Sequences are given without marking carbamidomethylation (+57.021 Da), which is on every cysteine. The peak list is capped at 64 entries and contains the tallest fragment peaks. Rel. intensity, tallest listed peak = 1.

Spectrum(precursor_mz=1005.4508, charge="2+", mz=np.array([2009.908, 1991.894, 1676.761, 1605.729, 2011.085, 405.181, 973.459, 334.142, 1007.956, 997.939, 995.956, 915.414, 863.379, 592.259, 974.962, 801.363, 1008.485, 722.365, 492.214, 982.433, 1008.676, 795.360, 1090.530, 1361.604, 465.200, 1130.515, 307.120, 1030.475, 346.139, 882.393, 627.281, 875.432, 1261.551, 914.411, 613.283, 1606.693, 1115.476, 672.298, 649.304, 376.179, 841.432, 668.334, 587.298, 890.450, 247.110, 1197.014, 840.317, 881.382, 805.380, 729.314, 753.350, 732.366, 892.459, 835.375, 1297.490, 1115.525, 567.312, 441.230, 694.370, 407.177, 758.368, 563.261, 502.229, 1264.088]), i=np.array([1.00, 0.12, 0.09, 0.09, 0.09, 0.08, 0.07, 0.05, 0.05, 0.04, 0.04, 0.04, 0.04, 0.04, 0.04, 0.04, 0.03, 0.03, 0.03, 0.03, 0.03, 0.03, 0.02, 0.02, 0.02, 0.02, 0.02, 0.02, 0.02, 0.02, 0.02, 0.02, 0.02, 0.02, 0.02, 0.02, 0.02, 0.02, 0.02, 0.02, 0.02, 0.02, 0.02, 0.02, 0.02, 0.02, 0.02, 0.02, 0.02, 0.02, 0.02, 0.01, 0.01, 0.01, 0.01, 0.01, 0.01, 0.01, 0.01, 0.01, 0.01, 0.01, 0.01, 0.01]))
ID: SVM[Oxidation]APFTMTIDAHTN[Deamidated]GN[Deamidated]GK, probability 0.75
Observed mass: 2008.887 Da
Fragment annotation: 334.142 -> b3 | 376.179 -> y4 | 405.181 -> b4 | 502.229 -> b5 | 592.259 -> y6 | 649.304 -> b6 | 672.298 -> y13-H2O^2 | 729.314 -> y7 | 863.379 -> b8-H2O | 881.382 -> b8 | 982.433 -> b9 | 1361.604 -> y13 | 1605.729 -> y15 | 1676.761 -> y16

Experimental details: Derived from Homo sapiens. The digest was prepared with trypsin. The instrument in this experiment was timsTOF Pro. Fragment peaks have been charge-reduced to 1+ wherever their charge could be determined.